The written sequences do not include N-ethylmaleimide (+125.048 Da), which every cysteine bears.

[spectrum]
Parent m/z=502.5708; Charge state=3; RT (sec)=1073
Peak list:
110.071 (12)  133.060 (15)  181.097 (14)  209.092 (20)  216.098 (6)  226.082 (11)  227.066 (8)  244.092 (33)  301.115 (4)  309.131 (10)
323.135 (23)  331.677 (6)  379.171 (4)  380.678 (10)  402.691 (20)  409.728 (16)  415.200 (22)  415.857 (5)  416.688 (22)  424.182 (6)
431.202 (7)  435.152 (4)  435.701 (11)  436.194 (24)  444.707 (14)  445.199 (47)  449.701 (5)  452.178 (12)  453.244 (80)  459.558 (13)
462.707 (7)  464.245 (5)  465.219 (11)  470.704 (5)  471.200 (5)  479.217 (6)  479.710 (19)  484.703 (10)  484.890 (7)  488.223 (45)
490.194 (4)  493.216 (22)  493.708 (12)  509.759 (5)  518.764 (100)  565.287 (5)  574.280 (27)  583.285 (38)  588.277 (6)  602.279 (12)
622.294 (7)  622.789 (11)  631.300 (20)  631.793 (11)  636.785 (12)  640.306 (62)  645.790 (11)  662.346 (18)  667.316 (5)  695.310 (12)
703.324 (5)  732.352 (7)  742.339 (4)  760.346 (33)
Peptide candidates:
  EPNEMSRPTTSTR, 0.99
Modifications: none
Bonds covered: 8 of 12
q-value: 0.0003
Neutral mass: 1504.691 Da
Residues whose order the peaks leave open: P8-T9, T10-R13
Ion assignments:
y9²⁺: 518.764
y8²⁺: 453.244
y11²⁺: 640.306
y10²⁺: 583.285
NE internal: 244.092
y10-H2O²⁺: 574.280
b3-H2O: 323.135
b2-H2O: 209.092
y11-H2O²⁺: 631.300
y6: 662.346
y7²⁺: 409.728
y12³⁺: 459.558
b4-H2O: 452.178
NE-H2O internal: 226.082
y11-NH3²⁺: 631.793
y6²⁺: 331.677
NE-CO internal: 216.098
y9-H2O²⁺: 509.759
y4: 464.245

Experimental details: Species in the dataset: Yarrowia lipolytica and Rhodotorula toruloides. Conditions of this sample: strain: IFO0880; material: cells; method: label-free data-dependent acquisition, Orbitrap Fusion Lumos. Cleavage enzyme: trypsin. The spectra were recorded with HCD fragmentation.